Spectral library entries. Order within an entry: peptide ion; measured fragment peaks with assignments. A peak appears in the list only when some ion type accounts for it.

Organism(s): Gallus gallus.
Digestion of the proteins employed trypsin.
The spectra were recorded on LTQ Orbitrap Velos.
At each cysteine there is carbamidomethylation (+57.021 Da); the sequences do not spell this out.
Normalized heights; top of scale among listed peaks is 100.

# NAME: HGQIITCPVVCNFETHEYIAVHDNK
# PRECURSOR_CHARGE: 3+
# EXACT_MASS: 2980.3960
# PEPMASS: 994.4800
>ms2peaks
> 101.071|9.6 "immonium Q"
> 110.072|100.0 "immonium H"
> 120.081|24.2 "immonium F"
> 129.103|58.2 "y1-H2O"
> 133.044|11.3 "immonium C(cam)"
> 136.076|29.3 "immonium Y"
> 147.113|20.3 "y1"
> 195.088|54.8 "b2"
> 261.155|33.3 "y2"
> 299.171|14.8 "internal GQI"
> 305.134|10.8 "b3-H2O"
> 323.147|35.4 "b3"
> 376.182|14.1 "y3"
> 436.230|51.4 "b4"
> 513.242|40.2 "y4"
> 549.314|32.5 "b5"
> 612.307|13.5 "y5"
> 613.305|16.8 "y10++"
> 796.428|12.8 "y7"
> 810.396|36.1 "b7"
> 1088.533|25.0 "y9"
> 1093.491|26.2 "b18++"
> 1105.565|9.3 "b10"
> 1273.578|20.3 "y21++"
> 1509.696|65.5 "b13-NH3"
> 2433.077|42.3 "y20"
> 2721.242|16.2 "b23"
Probability: 90%

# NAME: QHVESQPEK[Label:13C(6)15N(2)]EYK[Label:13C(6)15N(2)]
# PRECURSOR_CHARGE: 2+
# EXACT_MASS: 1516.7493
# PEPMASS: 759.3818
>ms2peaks
> 110.072|5.8 "immonium H"
> 136.076|2.3 "immonium Y"
> 137.116|3.1 "y1-H2O"
> 155.127|2.4 "y1"
> 248.115|13.4 "b2-H2O"
> 249.098|39.7 "b2-NH3"
> 266.124|14.2 "b2"
> 318.189|15.4 "y2"
> 348.165|5.6 "b3-NH3"
> 365.193|9.9 "b3"
> 429.225|2.6 "y3-H2O"
> 447.233|2.8 "y3"
> 477.209|9.8 "b4-NH3"
> 564.243|35.5 "b5-NH3"
> 695.349|6.5 "y11++"
> 750.378|100.0 "parent-H2O++"
> 809.437|24.3 "y6"
> 1024.518|9.7 "y8"
> 1153.566|23.0 "y9"
> 1252.644|20.7 "y10"
Probability: 99%

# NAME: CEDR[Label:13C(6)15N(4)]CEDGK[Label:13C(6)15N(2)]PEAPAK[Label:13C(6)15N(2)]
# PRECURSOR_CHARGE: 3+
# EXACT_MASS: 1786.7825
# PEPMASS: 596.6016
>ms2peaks
> 102.055|6.2 "immonium E"
> 133.043|15.6 "a1"
> 137.117|92.4 "y1-H2O"
> 155.127|31.5 "y1"
> 262.085|4.4 "a2"
> 290.081|4.2 "b2"
> 298.140|5.4 "internal PEA"
> 323.217|19.9 "y3"
> 394.258|9.8 "y4"
> 466.232|7.0 "internal PEAPA"
> 590.931|10.3 "parent-NH3+++"
> 620.348|100.0 "y6"
> 817.341|10.5 "b14++"
> 860.289|5.0 "b6"
> 975.326|21.9 "b7"
> 1032.342|28.3 "b8"
> 1168.438|7.5 "b9"
Probability: 99%